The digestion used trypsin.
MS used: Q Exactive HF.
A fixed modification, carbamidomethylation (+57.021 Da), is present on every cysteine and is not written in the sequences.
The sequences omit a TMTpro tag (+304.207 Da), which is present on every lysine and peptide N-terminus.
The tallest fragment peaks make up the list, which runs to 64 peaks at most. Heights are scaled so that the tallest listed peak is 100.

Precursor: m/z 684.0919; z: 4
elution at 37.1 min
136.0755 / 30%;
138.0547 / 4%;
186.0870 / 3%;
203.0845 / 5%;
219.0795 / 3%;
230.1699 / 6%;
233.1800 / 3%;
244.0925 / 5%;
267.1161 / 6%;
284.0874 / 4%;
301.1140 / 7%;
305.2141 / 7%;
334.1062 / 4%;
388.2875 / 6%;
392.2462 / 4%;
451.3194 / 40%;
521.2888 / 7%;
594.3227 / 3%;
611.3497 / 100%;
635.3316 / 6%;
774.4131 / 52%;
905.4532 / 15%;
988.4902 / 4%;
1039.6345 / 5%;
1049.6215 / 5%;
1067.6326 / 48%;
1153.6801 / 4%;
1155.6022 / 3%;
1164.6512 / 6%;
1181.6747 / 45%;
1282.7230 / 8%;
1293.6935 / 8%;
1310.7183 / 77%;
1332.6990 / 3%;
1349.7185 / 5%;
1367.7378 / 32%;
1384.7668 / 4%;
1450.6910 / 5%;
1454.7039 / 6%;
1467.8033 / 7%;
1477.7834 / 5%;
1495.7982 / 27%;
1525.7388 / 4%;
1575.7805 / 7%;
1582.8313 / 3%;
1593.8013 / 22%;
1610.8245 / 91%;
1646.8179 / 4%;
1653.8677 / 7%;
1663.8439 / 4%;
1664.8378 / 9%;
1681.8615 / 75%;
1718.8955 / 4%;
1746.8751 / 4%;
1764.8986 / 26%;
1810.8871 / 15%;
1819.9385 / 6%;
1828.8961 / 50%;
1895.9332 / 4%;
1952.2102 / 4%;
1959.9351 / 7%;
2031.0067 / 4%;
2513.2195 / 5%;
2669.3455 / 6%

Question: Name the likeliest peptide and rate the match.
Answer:
- SENKNEGQDAM(ox)MYCK, firm

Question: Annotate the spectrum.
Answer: 136.0755 (imm(Y)) | 186.0870 (internal GQ) | 219.0795 (internal AM(ox)) | 244.0925 (internal EN) | 301.1140 (internal NEG) | 305.2141 (tag ion) | 334.1062 (internal DAM(ox)) | 392.2462 (b1) | 451.3194 (y1) | 521.2888 (b2) | 594.3227 (y2-NH3) | 611.3497 (y2) | 635.3316 (b3) | 774.4131 (y3) | 905.4532 (y4) | 988.4902 (y5-CH4SO) | 1039.6345 (a4) | 1049.6215 (b4-H2O) | 1067.6326 (b4) | 1153.6801 (a5) | 1164.6512 (b5-NH3) | 1181.6747 (b5) | 1282.7230 (a6) | 1293.6935 (b6-NH3) | 1310.7183 (b6) | 1349.7185 (b7-H2O) | 1367.7378 (b7) | 1467.8033 (a8) | 1477.7834 (b8-H2O) | 1495.7982 (b8) | 1582.8313 (a9) | 1593.8013 (b9-NH3) | 1610.8245 (b9) | 1653.8677 (a10) | 1663.8439 (b10-H2O) | 1664.8378 (b10-NH3) | 1681.8615 (b10) | 1764.8986 (b11-CH4SO) | 1810.8871 (b11-H2O) | 1828.8961 (b11) | 1895.9332 (b12-CH4SO) | 1959.9351 (b12)